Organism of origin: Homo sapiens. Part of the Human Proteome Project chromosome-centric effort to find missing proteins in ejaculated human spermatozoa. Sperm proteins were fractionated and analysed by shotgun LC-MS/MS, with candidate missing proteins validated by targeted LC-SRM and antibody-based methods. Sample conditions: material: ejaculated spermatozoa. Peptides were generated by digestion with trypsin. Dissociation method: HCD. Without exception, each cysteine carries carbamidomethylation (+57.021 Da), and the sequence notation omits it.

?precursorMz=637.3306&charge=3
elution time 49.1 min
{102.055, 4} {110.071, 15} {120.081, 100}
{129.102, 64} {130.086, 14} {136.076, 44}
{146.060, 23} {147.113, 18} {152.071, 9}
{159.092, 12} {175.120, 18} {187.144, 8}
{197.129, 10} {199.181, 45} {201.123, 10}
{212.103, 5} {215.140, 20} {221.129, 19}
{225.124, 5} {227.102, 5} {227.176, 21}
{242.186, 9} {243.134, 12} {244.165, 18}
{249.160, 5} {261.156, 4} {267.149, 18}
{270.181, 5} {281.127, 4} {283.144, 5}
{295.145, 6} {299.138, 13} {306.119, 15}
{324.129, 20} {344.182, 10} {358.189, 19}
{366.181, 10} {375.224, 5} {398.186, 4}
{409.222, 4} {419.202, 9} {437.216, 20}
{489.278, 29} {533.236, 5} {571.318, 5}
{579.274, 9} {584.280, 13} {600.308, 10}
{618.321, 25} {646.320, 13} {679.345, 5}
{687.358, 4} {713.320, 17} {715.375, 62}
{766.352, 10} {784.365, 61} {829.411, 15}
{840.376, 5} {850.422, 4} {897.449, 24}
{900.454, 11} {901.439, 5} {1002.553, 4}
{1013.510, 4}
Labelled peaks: [(175.120, "y1 +R"), (489.278, "y5"), (618.321, "y6 +E"), (715.375, "y7 +P"), (358.189, "y7^2"), (829.411, "y8 +N"), (900.454, "y9 +A"), (324.129, "b3 +[Acetyl]-GSH"), (437.216, "b4 +I"), (584.280, "b5 +F"), (713.320, "b6 +E"), (784.365, "b7 +A"), (897.449, "b8 +L"), (600.308, "y6-H2O"), (306.119, "b3-H2O"), (419.202, "b4-H2O"), (766.352, "b7-H2O"), (409.222, "a4"), (199.181, "int(LL-CO)"), (212.103, "int(NP)"), (227.102, "int(PE)"), (227.176, "int(LL)"), (102.055, "imm(E)"), (110.071, "imm(H)"), (120.081, "imm(F)")]
Candidate: [Acetyl]-GSHIFEALLANPEGSGLR, 0.99
Theoretical neutral mass: 1908.9694 Da; Mass error: +0.3 ppm; Matched intensity: 56%; Bond coverage: 12 of 17; Taxon: Homo sapiens; Neutral mass: 1908.970 Da; Order not shown by the fragments: G1-H3, G14-L17